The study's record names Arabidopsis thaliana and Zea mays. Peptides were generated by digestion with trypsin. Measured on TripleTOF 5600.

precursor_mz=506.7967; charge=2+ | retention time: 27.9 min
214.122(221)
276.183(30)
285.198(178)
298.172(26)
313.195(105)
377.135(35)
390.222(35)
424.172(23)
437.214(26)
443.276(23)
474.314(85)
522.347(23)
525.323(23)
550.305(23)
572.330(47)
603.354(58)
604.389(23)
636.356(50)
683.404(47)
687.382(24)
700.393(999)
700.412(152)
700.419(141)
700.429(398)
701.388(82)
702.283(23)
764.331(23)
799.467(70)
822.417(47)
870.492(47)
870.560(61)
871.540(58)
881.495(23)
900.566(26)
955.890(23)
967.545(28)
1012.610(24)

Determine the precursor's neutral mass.
The value is 1011.579 Da, the product of (m/z − 1.00728) and 2.

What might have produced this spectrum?
AAAVPESVLR
How sure: 99%
Next best: none in contention

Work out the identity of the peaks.
474.31 y4, 603.35 y5, 700.39 y6, 799.47 y7, 870.49 y8, 214.12 b3, 313.20 b4, 683.40 y6-NH3, 285.20 a4

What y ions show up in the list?
y4, y5, y6, y7 and y8.

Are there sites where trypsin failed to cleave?
No.

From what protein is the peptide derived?
Ubiquitin-like protease family profile domain-containing protein (B4FKX2, Zea mays), residues 8 to 17; the same sequence is also encoded elsewhere (other genes: 3).

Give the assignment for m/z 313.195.
The ion b4 accounts for m/z 313.195: the first 4 residues (AAAV), charge 1+.